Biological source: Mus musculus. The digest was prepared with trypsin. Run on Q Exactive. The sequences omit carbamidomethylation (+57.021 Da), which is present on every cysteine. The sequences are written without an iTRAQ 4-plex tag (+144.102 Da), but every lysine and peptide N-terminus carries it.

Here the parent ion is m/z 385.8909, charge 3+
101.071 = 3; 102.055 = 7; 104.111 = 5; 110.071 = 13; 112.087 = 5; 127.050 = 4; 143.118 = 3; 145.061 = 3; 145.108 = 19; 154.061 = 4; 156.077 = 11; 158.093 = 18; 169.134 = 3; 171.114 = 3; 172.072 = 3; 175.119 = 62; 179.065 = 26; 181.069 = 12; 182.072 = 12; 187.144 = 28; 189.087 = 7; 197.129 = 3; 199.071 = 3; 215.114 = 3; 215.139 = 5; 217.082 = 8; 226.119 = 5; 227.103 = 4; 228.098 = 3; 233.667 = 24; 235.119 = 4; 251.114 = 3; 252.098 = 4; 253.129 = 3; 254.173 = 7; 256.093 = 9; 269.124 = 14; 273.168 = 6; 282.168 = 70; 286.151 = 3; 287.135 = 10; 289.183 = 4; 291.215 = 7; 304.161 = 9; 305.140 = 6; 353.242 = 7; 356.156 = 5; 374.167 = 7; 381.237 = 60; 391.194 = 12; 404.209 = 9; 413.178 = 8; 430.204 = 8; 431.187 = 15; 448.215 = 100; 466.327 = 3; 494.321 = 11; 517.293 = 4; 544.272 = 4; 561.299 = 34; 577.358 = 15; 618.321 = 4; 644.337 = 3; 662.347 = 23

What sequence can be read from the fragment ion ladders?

The precursor sits at m/z 385.8909 with charge 3+, so the neutral mass is 1154.651 Da.

y series (read from the C-terminus; start 19.018, water plus a proton):
y1 175.119: +156.101 = R
y2 304.161: +129.042 = E
y3 391.194: +87.033 = S
y4 448.215: +57.021 = G
y5 561.299: +113.084 = L/I
y6 662.347: +101.048 = T
From the last y ion to the intact peptide (MH+): 493.31 = a gap of unknown composition

Reading from the N-terminal end, the b series starts at a proton (1.007):
b1 282.168: +281.161 = H with the terminal +144.10
b2 381.237: +99.069 = V
b3 494.321: +113.084 = L/I

We match the spectrum to HVITLGSER, calculated mass 1154.653 Da. The mass differences alone cannot distinguish L from I.

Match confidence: 99%
Marked peaks: 175.119 y1; 304.161 y2; 391.194 y3; 448.215 y4; 561.299 y5; 662.347 y6; 282.168 b1; 381.237 b2; 494.321 b3; 158.093 y1-NH3; 286.151 y2-H2O; 287.135 y2-NH3; 374.167 y3-NH3; 430.204 y4-H2O; 431.187 y4-NH3; 544.272 y5-NH3; 644.337 y6-H2O; 577.358 b4-H2O; 289.183 b4-H2O^2; 254.173 a1; 353.242 a2; 466.327 a3; 127.050 int. GS-H2O; 143.118 int. LG-CO; 145.061 int. GS; 171.114 int. LG; 187.144 int. IT-CO; 189.087 int. SE-CO; 197.129 int. IT-H2O; 199.071 int. SE-H2O; 215.139 int. IT; 217.082 int. SE; 102.055 Imm-E; 110.071 Imm-H; 112.087 Imm-R-NH3; 145.108 intact tag